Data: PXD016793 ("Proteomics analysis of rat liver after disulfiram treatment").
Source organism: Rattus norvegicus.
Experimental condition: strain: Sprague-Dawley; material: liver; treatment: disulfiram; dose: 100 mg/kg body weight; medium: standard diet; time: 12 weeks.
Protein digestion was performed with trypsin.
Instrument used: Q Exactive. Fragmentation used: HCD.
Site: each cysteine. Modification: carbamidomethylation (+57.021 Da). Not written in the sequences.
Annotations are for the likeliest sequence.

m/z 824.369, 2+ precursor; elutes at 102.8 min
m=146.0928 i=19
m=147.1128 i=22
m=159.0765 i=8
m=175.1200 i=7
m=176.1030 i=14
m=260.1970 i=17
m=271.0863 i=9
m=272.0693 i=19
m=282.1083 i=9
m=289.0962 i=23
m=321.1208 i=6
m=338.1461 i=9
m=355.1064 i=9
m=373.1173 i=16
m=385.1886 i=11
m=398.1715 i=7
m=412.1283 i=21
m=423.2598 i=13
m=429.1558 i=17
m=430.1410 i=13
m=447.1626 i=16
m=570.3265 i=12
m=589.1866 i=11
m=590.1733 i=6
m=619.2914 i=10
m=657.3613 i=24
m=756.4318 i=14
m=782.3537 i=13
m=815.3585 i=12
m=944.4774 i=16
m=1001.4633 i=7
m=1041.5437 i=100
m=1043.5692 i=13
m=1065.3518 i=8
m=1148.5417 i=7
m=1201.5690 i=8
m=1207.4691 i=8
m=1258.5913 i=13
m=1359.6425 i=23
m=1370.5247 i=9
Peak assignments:
m/z 147.1128: y1
m/z 159.0765: internal TG
m/z 260.1970: y2
m/z 271.0863: b2-H2O
m/z 272.0693: b2-NH3
m/z 289.0962: b2
m/z 373.1173: b3-NH3
m/z 385.1886: internal PGMV
m/z 398.1715: internal SFY
m/z 423.2598: y3
m/z 429.1558: b4-H2O
m/z 430.1410: b4-NH3
m/z 447.1626: b4
m/z 570.3265: y4
m/z 589.1866: b5-H2O
m/z 590.1733: b5-NH3
m/z 619.2914: internal PGMVSF
m/z 657.3613: y5
m/z 756.4318: y6
m/z 815.3585: precursor-H2O^2+
m/z 944.4774: y8
m/z 1041.5437: y9
m/z 1201.5690: y10
m/z 1207.4691: b11-H2O
m/z 1258.5913: y11
m/z 1359.6425: y12
m/z 1370.5247: b12-H2O
Match: QCTGCPGMVSFYIK
Match confidence: near certain, 99%
Also possible: none
Chemical formula: C71H110N18O21S3; Matched intensity: 76%; Bond coverage: 11 of 13; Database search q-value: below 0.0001; Measured neutral mass: 1646.723 Da; Order taken from the database: Q1-C2, G7-M8